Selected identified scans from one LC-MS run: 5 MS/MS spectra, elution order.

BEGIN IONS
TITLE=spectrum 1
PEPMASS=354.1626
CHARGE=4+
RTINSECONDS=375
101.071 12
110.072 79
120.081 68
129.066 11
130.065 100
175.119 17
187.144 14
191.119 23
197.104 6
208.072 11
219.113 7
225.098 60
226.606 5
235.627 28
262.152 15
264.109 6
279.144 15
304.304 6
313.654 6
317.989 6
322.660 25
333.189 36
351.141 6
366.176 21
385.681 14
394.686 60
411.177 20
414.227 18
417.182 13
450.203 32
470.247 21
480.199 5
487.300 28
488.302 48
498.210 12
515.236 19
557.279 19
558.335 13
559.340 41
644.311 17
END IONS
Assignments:
m/z 175.12: y1 +R
m/z 262.15: y2 +S
m/z 333.19: y3 +A
m/z 470.25: y4 +H
m/z 235.63: y4++
m/z 557.28: y5 +S
m/z 279.14: y5++
m/z 644.31: y6 +S
m/z 322.66: y6++
m/z 366.18: y7++ +S
m/z 394.69: y8++ +G
m/z 225.10: b2 +SH
m/z 411.18: b3 +W
m/z 498.21: b4 +S
m/z 313.65: y6-H2O++
m/z 385.68: y8-H2O++
m/z 450.20: y9-NH3++
m/z 480.20: b4-H2O
m/z 197.10: a2
m/z 101.07: imm(Q)
m/z 110.07: imm(H)
Possible sequences:
1. SHWSQGSSSHASR (confidence 99%)
Modified residues: none | Calculated mass: 1412.6181 Da | Mass error: +2.2 ppm | Share of listed intensity explained: 54% | From protein: E3 ubiquitin-protein ligase Arkadia (RNF111, Q6ZNA4) | Precursor neutral mass: 1412.621 Da

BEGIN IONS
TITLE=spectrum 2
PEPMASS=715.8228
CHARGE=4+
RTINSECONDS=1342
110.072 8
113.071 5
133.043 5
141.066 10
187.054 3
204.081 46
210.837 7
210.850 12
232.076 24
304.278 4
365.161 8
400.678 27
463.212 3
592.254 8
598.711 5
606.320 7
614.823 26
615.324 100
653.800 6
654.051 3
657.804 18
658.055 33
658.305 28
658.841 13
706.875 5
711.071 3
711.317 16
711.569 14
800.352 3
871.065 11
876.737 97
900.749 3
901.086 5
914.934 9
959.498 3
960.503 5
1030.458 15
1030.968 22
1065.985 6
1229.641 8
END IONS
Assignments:
m/z 463.21: y3 +C(cam)QR
m/z 592.25: y4 +E
m/z 365.16: y5++ +H
m/z 800.35: y6 +A
m/z 400.68: y6++
m/z 876.74: y21+++
m/z 657.80: y21++++
m/z 232.08: b2 +C(cam)A
m/z 653.80: b10++
m/z 1030.46: b17++
m/z 1065.99: b18++ +A
m/z 133.04: a1
m/z 204.08: a2
m/z 711.07: precursor-H2O++++
m/z 711.32: precursor-NH3++++
m/z 110.07: imm(H)
m/z 658.06: y21++++ isotope
m/z 658.31: y21++++ 2nd isotope
m/z 711.57: precursor-NH3++++ isotope
m/z 1030.97: b17++ isotope
Possible sequences:
1. C(cam)APFYNNRPWRPAEGQDAHEC(cam)QR selected as M+1 (confidence 85%)
Modified residues: carbamidomethylation on C1 and carbamidomethylation on C21 | Calculated mass: 2858.2514 Da | Share of listed intensity explained: 61% | From protein: Laminin subunit beta-3 (LAMB3, Q13751) | Precursor neutral mass: 2859.262 Da (M+1 peak)

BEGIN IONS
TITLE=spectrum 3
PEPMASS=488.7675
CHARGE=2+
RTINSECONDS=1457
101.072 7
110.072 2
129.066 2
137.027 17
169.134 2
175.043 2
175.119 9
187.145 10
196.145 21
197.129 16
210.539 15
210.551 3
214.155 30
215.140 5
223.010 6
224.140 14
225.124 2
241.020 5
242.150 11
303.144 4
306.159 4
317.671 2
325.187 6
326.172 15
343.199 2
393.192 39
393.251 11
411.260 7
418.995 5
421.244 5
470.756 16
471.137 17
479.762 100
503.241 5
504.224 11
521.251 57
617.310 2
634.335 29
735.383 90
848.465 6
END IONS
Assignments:
m/z 175.12: y1 +R
m/z 306.16: y2 +M
m/z 393.19: y3 +S
m/z 521.25: y4 +Q
m/z 634.34: y5 +L
m/z 317.67: y5++
m/z 735.38: y6 +T
m/z 848.47: y7 +L
m/z 242.15: b2 +QL
m/z 343.20: b3 +T
m/z 503.24: y4-H2O
m/z 504.22: y4-NH3
m/z 617.31: y5-NH3
m/z 224.14: b2-H2O
m/z 225.12: b2-NH3
m/z 325.19: b3-H2O
m/z 326.17: b3-NH3
m/z 101.07: a1
m/z 214.16: a2
m/z 479.76: precursor-H2O++
m/z 187.15: int LT-CO
m/z 197.13: int LT-H2O
m/z 215.14: int LT
Possible sequences:
1. QLTLQSMR (confidence 99%)
Modified residues: none | Calculated mass: 975.5172 Da | Mass error: +3.4 ppm | Share of listed intensity explained: 77% | From protein: T-box transcription factor TBX3 (TBX3, O15119) | Precursor neutral mass: 975.520 Da

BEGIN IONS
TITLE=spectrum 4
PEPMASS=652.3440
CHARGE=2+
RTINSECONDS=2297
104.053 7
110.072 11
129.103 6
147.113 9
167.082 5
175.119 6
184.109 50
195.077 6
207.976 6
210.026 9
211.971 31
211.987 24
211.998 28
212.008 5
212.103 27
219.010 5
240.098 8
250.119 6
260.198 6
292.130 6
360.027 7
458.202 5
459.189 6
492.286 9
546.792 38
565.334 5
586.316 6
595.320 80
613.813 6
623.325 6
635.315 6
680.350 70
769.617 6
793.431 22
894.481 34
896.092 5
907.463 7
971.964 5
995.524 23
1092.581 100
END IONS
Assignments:
m/z 147.11: y1 +K
m/z 260.20: y2 +L
m/z 492.29: y4 +MT
m/z 623.33: y5 +M
m/z 680.35: y6 +G
m/z 793.43: y7 +I
m/z 894.48: y8 +T
m/z 995.52: y9 +T
m/z 1092.58: y10 +P
m/z 546.79: y10++
m/z 595.32: y11++ +P
m/z 212.10: b2 +NP
m/z 129.10: y1-H2O
m/z 586.32: y11-H2O++
m/z 195.08: b2-NH3
m/z 292.13: b3-NH3
m/z 184.11: a2
m/z 104.05: imm(M)
Possible sequences:
1. NPPTTIGMMTLK (confidence 99%)
Modified residues: none | Calculated mass: 1302.6676 Da | Mass error: +4.5 ppm | Share of listed intensity explained: 71% | From protein: Telomeric repeat-binding factor 2 (TERF2, Q15554) | Precursor neutral mass: 1302.673 Da

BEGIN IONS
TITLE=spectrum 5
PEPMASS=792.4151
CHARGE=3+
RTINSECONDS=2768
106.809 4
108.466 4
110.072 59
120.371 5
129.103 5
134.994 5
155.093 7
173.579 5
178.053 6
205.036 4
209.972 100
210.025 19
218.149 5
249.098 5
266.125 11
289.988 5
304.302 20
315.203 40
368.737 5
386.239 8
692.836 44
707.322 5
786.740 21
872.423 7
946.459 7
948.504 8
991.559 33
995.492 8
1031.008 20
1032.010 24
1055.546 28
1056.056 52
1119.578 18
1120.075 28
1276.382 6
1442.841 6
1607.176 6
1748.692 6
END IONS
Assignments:
m/z 218.15: y2 +AK
m/z 315.20: y3 +P
m/z 386.24: y4 +A
m/z 991.56: y9
m/z 948.50: y17++
m/z 1055.55: y19++ +DV
m/z 1119.58: y20++ +Q
m/z 266.13: b2 +HQ
m/z 692.84: b12++
m/z 872.42: b15++ +PVY
m/z 995.49: b17++ +FV
m/z 1031.01: b18++ +A
m/z 129.10: y1-H2O
m/z 249.10: b2-NH3
m/z 786.74: precursor-NH3+++
m/z 110.07: imm(H)
m/z 1056.06: y19++ isotope
m/z 1120.08: y20++ isotope
Possible sequences:
1. HQDVFSSAQRLDPVYFVAPAK (confidence 90%)
Modified residues: none | Calculated mass: 2374.2070 Da | Mass error: +6.9 ppm | Share of listed intensity explained: 62% | From protein: Laminin subunit gamma-2 (LAMC2, Q13753) | Precursor neutral mass: 2374.223 Da

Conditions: This sample is of Homo sapiens origin. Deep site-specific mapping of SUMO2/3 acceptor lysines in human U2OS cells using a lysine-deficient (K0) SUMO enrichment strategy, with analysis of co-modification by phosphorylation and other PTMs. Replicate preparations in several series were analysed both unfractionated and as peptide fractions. Conditions of this sample: strain: U2OS; material: cells; method: Q Exactive HF; fraction: F5. Digest: trypsin. The peptide ions were fragmented by HCD.